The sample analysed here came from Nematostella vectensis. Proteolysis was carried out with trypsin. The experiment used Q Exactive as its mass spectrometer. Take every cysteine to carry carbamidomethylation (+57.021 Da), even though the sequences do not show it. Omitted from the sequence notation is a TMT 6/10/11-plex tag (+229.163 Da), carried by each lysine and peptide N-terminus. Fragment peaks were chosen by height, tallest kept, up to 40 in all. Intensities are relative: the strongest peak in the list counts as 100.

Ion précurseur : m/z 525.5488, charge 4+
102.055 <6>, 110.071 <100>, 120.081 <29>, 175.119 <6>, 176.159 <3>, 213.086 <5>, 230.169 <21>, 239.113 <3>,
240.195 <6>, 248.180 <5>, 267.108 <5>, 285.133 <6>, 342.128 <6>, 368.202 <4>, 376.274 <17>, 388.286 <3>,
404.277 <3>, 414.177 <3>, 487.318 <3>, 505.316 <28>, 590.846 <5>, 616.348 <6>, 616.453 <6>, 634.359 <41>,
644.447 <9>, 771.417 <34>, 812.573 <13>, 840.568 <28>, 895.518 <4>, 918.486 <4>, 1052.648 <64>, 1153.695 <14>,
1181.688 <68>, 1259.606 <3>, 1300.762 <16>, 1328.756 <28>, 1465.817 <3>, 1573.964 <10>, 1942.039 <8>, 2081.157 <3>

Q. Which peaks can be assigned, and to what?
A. 376.274 is y1, 505.316 is y2, 634.359 is y3, 771.417 is y4, 918.486 is y5, 1259.606 is y8, 644.447 is b2, 840.568 is b4, 1052.648 is b6, 1181.688 is b7, 1328.756 is b8, 1465.817 is b9, 616.348 is y3-H2O, 616.453 is a2, 812.573 is a4, 1153.695 is a7, 1300.762 is a8, 213.086 is internal PD, 239.113 is internal HE-CO, 267.108 is internal HE, 285.133 is internal FH, 342.128 is internal PDE, 414.177 is internal EFH, 102.055 is Imm-E, 110.071 is Imm-H, 120.081 is Imm-F, 230.169 is whole tag

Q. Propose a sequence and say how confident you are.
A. GKPVPDEFHEEK [0.99]

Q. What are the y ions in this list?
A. y1, y2, y3, y4, y5 and y8.

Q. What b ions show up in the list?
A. b2, b4, b6, b7, b8 and b9.